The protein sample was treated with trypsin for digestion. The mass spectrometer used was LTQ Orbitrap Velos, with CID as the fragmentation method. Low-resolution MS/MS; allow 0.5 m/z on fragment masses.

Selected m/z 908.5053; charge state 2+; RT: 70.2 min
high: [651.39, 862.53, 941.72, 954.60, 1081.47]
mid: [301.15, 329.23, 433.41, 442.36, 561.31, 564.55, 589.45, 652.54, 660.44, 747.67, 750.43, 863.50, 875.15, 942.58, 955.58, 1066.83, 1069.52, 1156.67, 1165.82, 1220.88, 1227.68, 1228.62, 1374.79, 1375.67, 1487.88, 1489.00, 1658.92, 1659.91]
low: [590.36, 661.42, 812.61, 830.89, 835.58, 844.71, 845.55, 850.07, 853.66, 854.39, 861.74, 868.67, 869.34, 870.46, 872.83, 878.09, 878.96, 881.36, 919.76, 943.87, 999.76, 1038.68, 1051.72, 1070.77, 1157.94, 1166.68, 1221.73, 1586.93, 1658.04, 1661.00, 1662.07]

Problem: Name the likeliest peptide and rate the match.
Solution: (+229.16)-VLFASDGFVSMGK(+229.16) (near certain, 99%)

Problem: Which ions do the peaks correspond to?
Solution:
* 433.41 = y2
* 651.39 = y4
* 750.43 = y5
* 954.60 = y7
* 1069.52 = y8
* 1156.67 = y9
* 1227.68 = y10
* 1374.79 = y11
* 1487.88 = y12
* 329.23 = b1
* 442.36 = b2
* 589.45 = b3
* 660.44 = b4
* 862.53 = b6
* 1165.82 = b9
* 561.31 = a3
* 1038.68 = a8
* 590.36 = b3+i
* 652.54 = y4+i
* 661.42 = b4+i
* 863.50 = b6+i
* 955.58 = y7+i
* 1166.68 = b9+i
* 1228.62 = y10+i
* 1375.67 = y11+i
* 1489.00 = y12+i

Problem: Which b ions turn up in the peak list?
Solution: b1, b2, b3, b4, b6 and b9.